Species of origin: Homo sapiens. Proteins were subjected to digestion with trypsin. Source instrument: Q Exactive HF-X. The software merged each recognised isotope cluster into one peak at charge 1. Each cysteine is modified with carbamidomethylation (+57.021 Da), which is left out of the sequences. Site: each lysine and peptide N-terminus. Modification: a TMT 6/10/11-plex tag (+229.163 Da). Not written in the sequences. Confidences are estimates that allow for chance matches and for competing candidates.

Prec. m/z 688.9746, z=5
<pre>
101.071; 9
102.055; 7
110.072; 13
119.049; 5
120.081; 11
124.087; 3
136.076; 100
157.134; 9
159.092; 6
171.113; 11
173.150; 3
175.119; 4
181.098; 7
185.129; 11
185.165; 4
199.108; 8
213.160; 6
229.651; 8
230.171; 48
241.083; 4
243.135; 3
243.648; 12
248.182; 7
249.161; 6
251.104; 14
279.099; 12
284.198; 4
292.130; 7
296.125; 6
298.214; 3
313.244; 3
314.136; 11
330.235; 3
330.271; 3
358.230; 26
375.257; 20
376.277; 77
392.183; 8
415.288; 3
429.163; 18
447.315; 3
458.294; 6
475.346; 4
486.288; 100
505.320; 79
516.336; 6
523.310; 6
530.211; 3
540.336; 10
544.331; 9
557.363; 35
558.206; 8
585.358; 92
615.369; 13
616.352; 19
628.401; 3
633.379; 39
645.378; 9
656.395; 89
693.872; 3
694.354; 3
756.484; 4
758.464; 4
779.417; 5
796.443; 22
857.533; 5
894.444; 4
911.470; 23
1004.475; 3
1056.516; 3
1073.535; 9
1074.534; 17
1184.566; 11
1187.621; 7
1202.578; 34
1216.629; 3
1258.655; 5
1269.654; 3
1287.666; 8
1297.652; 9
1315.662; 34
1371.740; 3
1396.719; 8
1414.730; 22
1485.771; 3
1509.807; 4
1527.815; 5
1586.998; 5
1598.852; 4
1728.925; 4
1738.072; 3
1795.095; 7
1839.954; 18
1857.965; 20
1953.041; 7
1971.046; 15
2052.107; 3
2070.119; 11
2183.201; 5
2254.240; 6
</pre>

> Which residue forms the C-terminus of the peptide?
It is lysine (K).

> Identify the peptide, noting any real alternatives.
QQVAPTDDETGKELVLALYDYQEK, probability 99%

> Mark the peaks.
| m/z | ion |
|---|---|
| 376.28 | y1 |
| 505.32 | y2 |
| 633.38 | y3 |
| 796.44 | y4 |
| 911.47 | y5 |
| 1074.53 | y6 |
| 1187.62 | y7 |
| 1258.66 | y8 |
| 1371.74 | y9 |
| 358.23 | b1 |
| 486.29 | b2 |
| 585.36 | b3 |
| 656.40 | b4 |
| 1728.93 | b12 |
| 1857.97 | b13 |
| 1971.05 | b14 |
| 2070.12 | b15 |
| 2183.20 | b16 |
| 2254.24 | b17 |
| 615.37 | y3-H2O |
| 616.35 | y3-NH3 |
| 779.42 | y4-NH3 |
| 894.44 | y5-NH3 |
| 1056.52 | y6-H2O |
| 1839.95 | b13-H2O |
| 1953.04 | b14-H2O |
| 2052.11 | b15-H2O |
| 330.24 | a1 |
| 458.29 | a2 |
| 557.36 | a3 |
| 628.40 | a4 |
| 157.13 | internal LA-CO |
| 171.11 | internal VA |
| 181.10 | internal PT-H2O |
| 185.13 | internal LA |
| 185.17 | internal LV-CO |
| 199.11 | internal PT |
| 213.16 | internal LV |
| 243.14 | internal EL |
| 251.10 | internal YD-CO |
| 279.10 | internal YD |
| 284.20 | internal VLA |
| 292.13 | internal YQ |
| 296.13 | internal PTD-H2O |
| 298.21 | internal LAL |
| 314.14 | internal PTD |
| 392.18 | internal LYD |
| 415.29 | internal GK |
| 429.16 | internal PTDD |
| 516.34 | internal TGK |
| 544.33 | internal GKE |
| 558.21 | internal PTDDE |
| 645.38 | internal ETGK |
| 101.07 | imm Q |
| 102.06 | imm E |
| 136.08 | imm Y |
| 230.17 | cleaved tag |

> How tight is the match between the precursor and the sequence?
Calculation gives m/z 688.9739, hence an error of +1.0 ppm.

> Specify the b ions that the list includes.
b1, b2, b3, b4, b12, b13, b14, b15, b16 and b17.

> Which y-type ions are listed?
y1, y2, y3, y4, y5, y6, y7, y8 and y9.